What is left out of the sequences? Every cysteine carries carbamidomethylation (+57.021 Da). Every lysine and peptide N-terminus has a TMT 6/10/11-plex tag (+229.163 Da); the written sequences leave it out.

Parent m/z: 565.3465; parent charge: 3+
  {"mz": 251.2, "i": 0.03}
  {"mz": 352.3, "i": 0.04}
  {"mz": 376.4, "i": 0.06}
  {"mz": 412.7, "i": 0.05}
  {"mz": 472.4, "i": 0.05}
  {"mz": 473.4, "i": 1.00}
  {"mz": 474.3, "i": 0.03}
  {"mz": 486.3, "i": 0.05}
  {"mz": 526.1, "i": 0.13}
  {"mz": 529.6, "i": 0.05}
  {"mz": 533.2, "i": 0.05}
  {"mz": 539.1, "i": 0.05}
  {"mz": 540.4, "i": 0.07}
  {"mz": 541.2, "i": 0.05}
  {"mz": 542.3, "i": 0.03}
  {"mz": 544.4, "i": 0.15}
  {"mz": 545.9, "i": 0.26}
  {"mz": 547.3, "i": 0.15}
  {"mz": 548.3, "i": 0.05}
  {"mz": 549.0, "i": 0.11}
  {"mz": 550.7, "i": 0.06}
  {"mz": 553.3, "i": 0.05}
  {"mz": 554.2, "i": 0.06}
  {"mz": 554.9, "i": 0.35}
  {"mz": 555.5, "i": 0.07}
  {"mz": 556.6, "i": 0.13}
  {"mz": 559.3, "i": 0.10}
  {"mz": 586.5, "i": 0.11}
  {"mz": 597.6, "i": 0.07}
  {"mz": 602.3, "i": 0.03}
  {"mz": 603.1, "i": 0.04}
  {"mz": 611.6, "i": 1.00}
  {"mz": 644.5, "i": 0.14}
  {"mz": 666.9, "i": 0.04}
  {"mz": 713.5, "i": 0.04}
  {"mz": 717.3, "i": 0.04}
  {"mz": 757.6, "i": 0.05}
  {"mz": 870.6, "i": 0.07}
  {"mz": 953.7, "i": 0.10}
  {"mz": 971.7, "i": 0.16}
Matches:
- EGIN[Deamidated]ILTHLPK (98%)
PTMs: deamidation on N4; Precursor mass error: -0.2 ppm; Share of listed intensity explained: 68%; Bond coverage: 8 of 10; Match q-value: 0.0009; Protein: Complement C5 (C5, P06684); Residues: 999-1009; Neutral mass: 1693.018 Da
Fragment ions: {"y1": 376.4, "y2": 473.4, "y2 iso1": 474.3, "y7^2+": 526.1, "b3": 529.6, "b8-18^2+": 545.9, "b8^2+": 554.9, "y3": 586.5, "b9^2+": 611.6, "b4": 644.5, "b5": 757.6, "b6": 870.6, "b7-18": 953.7, "b7": 971.7}

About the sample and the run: The sample was sourced from Mus musculus. Cross-sectional aging study of hearts from genetically diverse Diversity Outbred mice at 6, 12 and 18 months of age, combining transcriptome and TMT proteome data to find age-related changes and genetic loci modulating them. Ten mice of mixed age and sex were labelled per TMT 10-plex batch, and each batch was fractionated. Recorded for this sample: strain: Diversity Outbred; material: heart; mixed in run: 10 mice of ages 6, 12 and 18 months, both sexes. Proteins were proteolysed with trypsin. Recorded with CID fragmentation (instrument: Orbitrap Fusion). Fragment masses are of low resolution, good to about 0.5 m/z.